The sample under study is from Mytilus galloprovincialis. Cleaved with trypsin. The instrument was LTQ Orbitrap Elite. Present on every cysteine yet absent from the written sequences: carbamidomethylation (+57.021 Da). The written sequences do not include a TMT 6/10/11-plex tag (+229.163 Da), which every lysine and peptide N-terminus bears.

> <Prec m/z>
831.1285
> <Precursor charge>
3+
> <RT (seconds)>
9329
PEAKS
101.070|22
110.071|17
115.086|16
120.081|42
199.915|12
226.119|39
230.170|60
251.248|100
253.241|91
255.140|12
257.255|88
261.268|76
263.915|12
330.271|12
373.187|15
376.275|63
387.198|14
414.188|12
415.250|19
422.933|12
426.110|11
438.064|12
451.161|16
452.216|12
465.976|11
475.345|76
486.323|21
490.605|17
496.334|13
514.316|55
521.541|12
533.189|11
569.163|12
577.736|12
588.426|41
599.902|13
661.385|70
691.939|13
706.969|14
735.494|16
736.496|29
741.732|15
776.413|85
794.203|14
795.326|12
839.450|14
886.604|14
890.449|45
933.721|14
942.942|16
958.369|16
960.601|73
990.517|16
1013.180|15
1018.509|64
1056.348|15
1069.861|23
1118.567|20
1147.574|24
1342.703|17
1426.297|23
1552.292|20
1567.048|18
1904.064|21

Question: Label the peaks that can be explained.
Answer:
y1 +K 376.275
y2 +V 475.345
y3 +I 588.426
y4 +F 735.494
y6 +PQ 960.601
b2 +GQ 415.250
b3 +V 514.316
b4 +F 661.385
b5 +D 776.413
b6 +N 890.449
b7 +Q 1018.509
a3 486.323
a7 990.517
internal PQF 373.187
immonium Q 101.070
immonium F 120.081
intact tag 230.170

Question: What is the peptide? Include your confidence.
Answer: GQVFDNQQIGNTPQFIVK
Estimated probability: 99%

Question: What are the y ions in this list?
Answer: y1, y2, y3, y4 and y6.

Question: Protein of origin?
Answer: Elongation factor 2 (MGAL_10B026869, A0A8B6EYD8), residues 752 to 769.

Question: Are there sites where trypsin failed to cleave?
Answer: Missed sites: 0.